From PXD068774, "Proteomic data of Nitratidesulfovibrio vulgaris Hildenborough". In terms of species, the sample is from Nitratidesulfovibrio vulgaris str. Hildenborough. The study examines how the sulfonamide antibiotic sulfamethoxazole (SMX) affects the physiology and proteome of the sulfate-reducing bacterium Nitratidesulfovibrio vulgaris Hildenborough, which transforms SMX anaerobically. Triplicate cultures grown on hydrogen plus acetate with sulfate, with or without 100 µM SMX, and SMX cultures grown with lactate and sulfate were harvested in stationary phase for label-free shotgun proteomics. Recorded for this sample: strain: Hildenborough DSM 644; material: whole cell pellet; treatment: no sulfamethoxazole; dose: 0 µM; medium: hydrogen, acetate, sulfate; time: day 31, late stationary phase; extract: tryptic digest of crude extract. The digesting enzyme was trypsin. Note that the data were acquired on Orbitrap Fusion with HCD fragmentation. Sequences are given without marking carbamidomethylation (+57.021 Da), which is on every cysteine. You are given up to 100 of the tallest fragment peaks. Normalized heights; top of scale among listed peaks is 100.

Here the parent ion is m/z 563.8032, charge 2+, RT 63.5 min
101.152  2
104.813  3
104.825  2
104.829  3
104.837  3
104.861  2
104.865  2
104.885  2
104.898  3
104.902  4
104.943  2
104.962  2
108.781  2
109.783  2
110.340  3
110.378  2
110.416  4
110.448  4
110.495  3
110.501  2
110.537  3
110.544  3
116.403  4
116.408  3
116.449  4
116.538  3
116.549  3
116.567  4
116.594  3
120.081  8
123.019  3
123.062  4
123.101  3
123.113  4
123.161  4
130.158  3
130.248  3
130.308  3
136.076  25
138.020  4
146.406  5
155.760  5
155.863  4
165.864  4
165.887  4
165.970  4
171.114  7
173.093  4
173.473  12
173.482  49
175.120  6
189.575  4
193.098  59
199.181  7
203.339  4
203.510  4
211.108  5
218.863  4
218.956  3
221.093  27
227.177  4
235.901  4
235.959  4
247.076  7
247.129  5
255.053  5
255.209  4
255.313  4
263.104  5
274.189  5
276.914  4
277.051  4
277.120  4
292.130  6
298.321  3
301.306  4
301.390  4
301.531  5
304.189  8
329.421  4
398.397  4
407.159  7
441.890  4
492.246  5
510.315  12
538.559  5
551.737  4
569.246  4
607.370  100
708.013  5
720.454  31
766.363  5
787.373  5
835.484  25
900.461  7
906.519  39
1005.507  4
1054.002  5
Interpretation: GYADLPHVVR
Estimated confidence: 99%
Mods: none
Theoretical neutral mass: 1125.5931 Da
Precursor mass error: -1.1 ppm
Share of listed intensity explained: 48%
Backbone bonds with an ion: 7 of 9
Source protein: S-adenosylmethionine synthase (metK, Q729A3)
Fragment ions: 607.370 is y5, 193.098 is a2, 906.519 is y8, 720.454 is y6, 221.093 is b2, 835.484 is y7, 136.076 is imm(Y), 510.315 is y4, 304.189 is y5²⁺, 407.159 is b4, 292.130 is b3, 175.120 is y1, 274.189 is y2